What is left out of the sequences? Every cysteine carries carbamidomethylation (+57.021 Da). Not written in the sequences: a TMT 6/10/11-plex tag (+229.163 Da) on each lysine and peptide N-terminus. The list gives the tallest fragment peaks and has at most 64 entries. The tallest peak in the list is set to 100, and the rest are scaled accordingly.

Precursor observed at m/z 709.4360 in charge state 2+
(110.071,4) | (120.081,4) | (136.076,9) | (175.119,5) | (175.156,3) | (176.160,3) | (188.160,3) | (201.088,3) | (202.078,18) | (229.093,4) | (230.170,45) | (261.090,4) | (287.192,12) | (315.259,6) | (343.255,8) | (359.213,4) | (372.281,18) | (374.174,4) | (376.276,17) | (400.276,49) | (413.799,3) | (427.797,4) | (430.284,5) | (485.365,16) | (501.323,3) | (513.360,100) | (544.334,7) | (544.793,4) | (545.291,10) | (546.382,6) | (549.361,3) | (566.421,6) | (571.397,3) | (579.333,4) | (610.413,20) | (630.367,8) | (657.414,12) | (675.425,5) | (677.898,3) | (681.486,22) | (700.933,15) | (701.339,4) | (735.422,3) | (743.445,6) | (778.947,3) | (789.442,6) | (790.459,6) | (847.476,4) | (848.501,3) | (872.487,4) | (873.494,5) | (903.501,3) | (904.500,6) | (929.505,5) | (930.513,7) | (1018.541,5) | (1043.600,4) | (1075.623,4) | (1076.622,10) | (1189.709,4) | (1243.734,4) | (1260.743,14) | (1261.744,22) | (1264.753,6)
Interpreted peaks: 376.28 is y1 +K | 546.38 is y3 +GI | 675.43 is y4 +E | 1075.62 is y8 | 343.26 is b1 +L | 430.28 is b2 +S | 501.32 is b3 +A | 630.37 is b4 +E | 743.45 is b5 +I | 872.49 is b6 +E | 657.41 is y4-18 | 315.26 is a1 | 230.17 is whole tag
Candidate: LSAEIEGIK [99%]
Modified residues: only the fixed ones
Chemical formula: C58[13C]8H114N12[15N]2O19
Calculated mass: 1416.8594 Da
Matched intensity: 21%
Backbone bonds with an ion: 7 of 8
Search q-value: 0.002
Measured neutral mass: 1416.857 Da

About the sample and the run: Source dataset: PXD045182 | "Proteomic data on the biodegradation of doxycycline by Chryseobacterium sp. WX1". Sample origin: Chryseobacterium sp. P567. Sample conditions: strain: WX1; material: cells; time: 24 h; medium: doxycycline degradation medium. Digestion enzyme: trypsin. The instrument was Orbitrap Exploris 480, and the fragmentation method was HCD.